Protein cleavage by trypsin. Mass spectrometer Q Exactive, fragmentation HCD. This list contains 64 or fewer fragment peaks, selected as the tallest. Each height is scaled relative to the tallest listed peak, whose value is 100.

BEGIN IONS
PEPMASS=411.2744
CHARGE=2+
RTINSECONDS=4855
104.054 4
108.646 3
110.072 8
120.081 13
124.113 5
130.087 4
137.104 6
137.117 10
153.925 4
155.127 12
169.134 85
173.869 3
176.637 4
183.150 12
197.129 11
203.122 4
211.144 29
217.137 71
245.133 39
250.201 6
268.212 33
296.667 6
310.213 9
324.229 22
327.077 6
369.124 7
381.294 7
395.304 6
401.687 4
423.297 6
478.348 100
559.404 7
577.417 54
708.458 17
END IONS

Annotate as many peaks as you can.
104.054 [imm M], 137.117 [y1-H2O], 155.127 [y1], 169.134 [int VP-CO], 183.150 [int PL-CO], 197.129 [int VP], 211.144 [int PL], 217.137 [a2], 245.133 [b2], 250.201 [y2-H2O], 268.212 [y2], 310.213 [int VPL], 324.229 [int PLL], 381.294 [y3], 423.297 [int VPLL], 478.348 [y4], 577.417 [y5], 708.458 [y6]

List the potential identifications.
LMVPLLK(+8) 0.99

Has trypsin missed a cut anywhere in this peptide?
None were missed.

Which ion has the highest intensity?
That's y4 at m/z 478.348, in other words the last 4 residues (PLLK), charge 1+.

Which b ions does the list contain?
b2.